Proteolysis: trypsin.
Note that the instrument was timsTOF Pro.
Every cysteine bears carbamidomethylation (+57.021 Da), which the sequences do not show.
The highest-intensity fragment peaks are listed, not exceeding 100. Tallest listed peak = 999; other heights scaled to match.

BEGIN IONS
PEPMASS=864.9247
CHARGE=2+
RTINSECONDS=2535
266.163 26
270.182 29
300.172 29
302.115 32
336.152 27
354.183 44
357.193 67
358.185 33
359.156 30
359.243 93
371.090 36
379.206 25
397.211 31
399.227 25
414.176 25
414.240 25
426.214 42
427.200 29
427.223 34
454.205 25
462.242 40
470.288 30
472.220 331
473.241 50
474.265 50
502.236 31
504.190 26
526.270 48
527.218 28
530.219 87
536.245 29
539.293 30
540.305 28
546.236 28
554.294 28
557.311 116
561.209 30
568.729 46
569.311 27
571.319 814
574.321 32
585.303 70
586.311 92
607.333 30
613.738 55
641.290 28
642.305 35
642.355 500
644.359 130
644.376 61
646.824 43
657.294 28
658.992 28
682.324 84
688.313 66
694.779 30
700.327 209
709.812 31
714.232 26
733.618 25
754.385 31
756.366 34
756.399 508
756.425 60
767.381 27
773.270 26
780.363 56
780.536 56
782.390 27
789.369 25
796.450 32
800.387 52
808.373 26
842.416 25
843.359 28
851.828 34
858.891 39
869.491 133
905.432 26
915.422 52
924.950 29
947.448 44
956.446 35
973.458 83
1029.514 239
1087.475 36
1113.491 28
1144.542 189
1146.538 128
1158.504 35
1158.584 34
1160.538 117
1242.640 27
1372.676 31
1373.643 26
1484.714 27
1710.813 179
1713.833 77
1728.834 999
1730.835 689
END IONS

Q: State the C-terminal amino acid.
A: R = arginine.

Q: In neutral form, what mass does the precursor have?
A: 1727.835 Da, found by subtracting 1.00728 from the m/z and multiplying the difference by 2.

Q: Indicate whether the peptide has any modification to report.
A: Modifications to report: none.

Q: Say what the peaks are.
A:
- 359.24: y3 +IAR
- 474.27: y4 +D
- 571.32: y5 +P
- 642.36: y6 +A
- 756.40: y7 +N
- 869.49: y8 +L
- 1029.51: y9 +C
- 1144.54: y10 +D
- 1372.68: y12 +DI
- 808.37: y14^2+ +GW
- 357.19: b3 +LGW
- 472.22: b4 +D
- 585.30: b5 +I
- 700.33: b6 +D
- 973.46: b8 +CL
- 1087.48: b9 +N
- 1158.50: b10 +A
- 554.29: y5-NH3
- 454.21: b4-H2O
- 682.32: b6-H2O
- 557.31: a5
- 1728.83: precursor
- 302.12: int(WD)
- 397.21: int(APDI)
- 502.24: int(IDCL)

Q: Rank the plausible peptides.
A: LGWDIDCLNAPDIAR, 99%

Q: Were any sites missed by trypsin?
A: Zero missed sites.